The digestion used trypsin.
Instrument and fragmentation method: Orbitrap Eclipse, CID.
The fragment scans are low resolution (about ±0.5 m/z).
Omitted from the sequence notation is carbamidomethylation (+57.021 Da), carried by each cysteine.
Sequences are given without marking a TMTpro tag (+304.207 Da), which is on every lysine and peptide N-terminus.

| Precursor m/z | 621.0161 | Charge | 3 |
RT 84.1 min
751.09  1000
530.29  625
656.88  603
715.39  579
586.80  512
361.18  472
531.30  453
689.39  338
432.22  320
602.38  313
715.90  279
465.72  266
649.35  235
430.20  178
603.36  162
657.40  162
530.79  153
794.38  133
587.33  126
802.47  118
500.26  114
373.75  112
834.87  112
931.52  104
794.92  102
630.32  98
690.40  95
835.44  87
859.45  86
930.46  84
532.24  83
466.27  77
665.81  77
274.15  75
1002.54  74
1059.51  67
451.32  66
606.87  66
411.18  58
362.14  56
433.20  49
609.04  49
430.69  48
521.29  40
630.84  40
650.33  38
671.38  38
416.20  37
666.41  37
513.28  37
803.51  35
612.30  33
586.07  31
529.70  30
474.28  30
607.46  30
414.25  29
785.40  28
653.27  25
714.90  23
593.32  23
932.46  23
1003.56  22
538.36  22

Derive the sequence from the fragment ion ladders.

Given a precursor m/z of 621.0161 and a charge of 3+, the neutral mass equals 1860.026 Da.

Reading from the C-terminal end, the y series starts at water plus a proton (19.018):
y2 274.15: +255.13 = tentatively R + V, order unknown
y3 361.18: +87.03 = S
y4 432.22: +71.04 = A
y5 531.30: +99.08 = V
y6 602.38: +71.08 = A
y7 689.39: +87.01 = S
y8 802.47: +113.08 = L/I
y9 931.52: +129.05 = E
y10 1002.54: +71.02 = A
What is left from the last y ion to MH+: 858.49 = residues not identified by this step

b ions: N-terminus first, starting mass one proton (1.007):
b2 521.29: +520.28 = tentatively D + T, or E + S, after taking off the terminal +304.21, order unknown
b3 649.35: +128.06 = Q
b5 859.45: +210.10 = tentatively L/I + P, order unknown
b6 930.46: +71.01 = A
b7 1059.51: +129.05 = E

Together the steps give <gap 520.28>Q<gap 210.10>AELSAVAS<gap 255.13>, with each open stretch written as its mass. Each L may be isoleucine.

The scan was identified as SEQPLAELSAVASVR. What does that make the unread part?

520.28 Da is (+304.21)-SE, whose residues add up to 520.282.
210.10 Da is PL, whose residues add up to 210.137.
255.13 Da is VR, whose residues add up to 255.170.
Whole peptide: calculated 1860.028 Da, measured 1860.026.

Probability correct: 0.99
Marked peaks:
y2: 274.15
y3: 361.18
y3 isotope: 362.14
b4++: 373.75
y4-H2O: 414.25
b5++: 430.20
y4: 432.22
y4 isotope: 433.20
y9++: 466.27
y5-H2O: 513.28
b2: 521.29
b7++: 530.29
y5: 531.30
y5 isotope: 532.24
b8++: 586.80
y6: 602.38
y6 isotope: 603.36
y12++: 606.87
b9++: 630.32
b3: 649.35
b3 isotope: 650.33
b10-H2O++: 656.88
b10++: 665.81
y7: 689.39
y7 isotope: 690.40
b11++: 715.39
b12++: 751.09
b13++: 794.38
y8: 802.47
y8 isotope: 803.51
b14-H2O++: 834.87
b5: 859.45
b6: 930.46
y9: 931.52
y9 isotope: 932.46
y10: 1002.54
y10 isotope: 1003.56
b7: 1059.51